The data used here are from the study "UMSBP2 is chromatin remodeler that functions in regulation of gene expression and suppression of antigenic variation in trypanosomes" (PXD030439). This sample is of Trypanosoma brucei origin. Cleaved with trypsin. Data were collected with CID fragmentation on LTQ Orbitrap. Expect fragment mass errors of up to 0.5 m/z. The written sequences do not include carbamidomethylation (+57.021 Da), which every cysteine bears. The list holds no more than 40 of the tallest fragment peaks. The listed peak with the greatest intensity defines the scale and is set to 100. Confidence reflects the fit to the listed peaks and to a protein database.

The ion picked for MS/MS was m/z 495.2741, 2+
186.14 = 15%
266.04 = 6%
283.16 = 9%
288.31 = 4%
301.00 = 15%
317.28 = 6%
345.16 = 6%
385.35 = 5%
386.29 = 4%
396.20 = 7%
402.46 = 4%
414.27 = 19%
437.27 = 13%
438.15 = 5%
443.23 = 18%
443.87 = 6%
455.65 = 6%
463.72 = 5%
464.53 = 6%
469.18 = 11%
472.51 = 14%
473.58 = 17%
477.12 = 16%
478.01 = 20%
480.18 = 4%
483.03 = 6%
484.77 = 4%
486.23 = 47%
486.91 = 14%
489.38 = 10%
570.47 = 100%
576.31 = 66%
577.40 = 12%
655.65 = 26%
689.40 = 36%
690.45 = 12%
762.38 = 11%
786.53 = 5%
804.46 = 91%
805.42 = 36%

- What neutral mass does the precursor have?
  It is 988.534 Da, since (m/z − 1.00728) × 2 gives that value.

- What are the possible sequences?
  GKDLSSNLR
Certainty: confident, 99%
Next best: none

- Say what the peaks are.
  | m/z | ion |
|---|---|
| 186.14 | b2 |
| 283.16 | b3-H2O |
| 288.31 | y2 |
| 345.16 | y6++ |
| 385.35 | y3-NH3 |
| 396.20 | b4-H2O |
| 414.27 | b4 |
| 486.23 | precursor-H2O++ |
| 489.38 | y4 |
| 576.31 | y5 |
| 577.40 | y5 isotope |
| 689.40 | y6 |
| 690.45 | y6 isotope |
| 786.53 | y7-H2O |
| 804.46 | y7 |
| 805.42 | y7 isotope |

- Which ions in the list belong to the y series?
  y2, y4, y5, y6 and y7.

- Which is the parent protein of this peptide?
  Heat shock 70 kDa protein 4 (P11145), residues 253 to 261 (other genes whose proteins hold it: 1).

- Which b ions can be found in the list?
  b2 and b4.

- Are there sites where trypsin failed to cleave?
  1 altogether: after K2.